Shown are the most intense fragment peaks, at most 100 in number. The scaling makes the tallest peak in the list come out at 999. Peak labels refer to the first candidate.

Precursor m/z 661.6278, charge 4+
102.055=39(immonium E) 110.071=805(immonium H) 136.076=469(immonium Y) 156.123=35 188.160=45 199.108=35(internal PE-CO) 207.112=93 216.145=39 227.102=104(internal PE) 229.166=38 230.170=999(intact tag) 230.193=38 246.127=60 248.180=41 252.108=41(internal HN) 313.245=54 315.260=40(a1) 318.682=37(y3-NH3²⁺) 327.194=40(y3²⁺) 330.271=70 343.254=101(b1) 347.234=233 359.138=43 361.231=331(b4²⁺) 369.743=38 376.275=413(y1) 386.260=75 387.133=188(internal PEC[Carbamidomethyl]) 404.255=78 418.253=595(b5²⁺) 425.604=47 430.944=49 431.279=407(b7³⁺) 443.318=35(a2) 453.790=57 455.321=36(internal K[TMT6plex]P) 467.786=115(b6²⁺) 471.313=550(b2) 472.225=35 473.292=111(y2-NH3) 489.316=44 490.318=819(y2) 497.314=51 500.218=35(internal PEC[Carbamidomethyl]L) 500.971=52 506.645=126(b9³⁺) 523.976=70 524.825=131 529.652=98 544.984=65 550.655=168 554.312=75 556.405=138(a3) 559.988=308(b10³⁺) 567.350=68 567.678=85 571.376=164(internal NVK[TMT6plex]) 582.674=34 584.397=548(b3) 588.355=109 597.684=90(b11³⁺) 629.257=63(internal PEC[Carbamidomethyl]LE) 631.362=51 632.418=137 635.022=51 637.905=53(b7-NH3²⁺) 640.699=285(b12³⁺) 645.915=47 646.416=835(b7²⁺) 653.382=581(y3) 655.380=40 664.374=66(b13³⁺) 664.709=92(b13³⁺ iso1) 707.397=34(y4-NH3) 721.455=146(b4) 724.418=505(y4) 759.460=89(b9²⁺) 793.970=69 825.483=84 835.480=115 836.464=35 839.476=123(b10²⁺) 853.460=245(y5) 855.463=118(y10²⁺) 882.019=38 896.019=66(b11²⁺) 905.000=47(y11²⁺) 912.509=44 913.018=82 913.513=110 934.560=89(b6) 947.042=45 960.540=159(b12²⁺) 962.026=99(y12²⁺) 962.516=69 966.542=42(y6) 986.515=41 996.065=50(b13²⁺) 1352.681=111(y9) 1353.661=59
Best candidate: [TMT6plex]-LQIHNVK[TMT6plex]PEC[Carbamidomethyl]LEAYNK[TMT6plex], very strong
Chemical formula: C110[13C]12H198N27[15N]3O32S
Cleavages seen: 14 of 15
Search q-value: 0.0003
Order not shown by the fragments: P8-E9

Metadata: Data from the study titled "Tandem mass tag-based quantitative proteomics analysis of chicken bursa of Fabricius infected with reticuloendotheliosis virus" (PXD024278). The sample is from Gallus gallus. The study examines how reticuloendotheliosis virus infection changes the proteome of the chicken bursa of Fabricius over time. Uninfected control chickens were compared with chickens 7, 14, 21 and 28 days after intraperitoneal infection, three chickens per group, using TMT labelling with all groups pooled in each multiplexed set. Sample conditions: strain: specific-pathogen-free chicken; material: bursa of Fabricius; fraction: 8. enzyme=trypsin. The instrument was Q Exactive Plus, and the fragmentation method was HCD.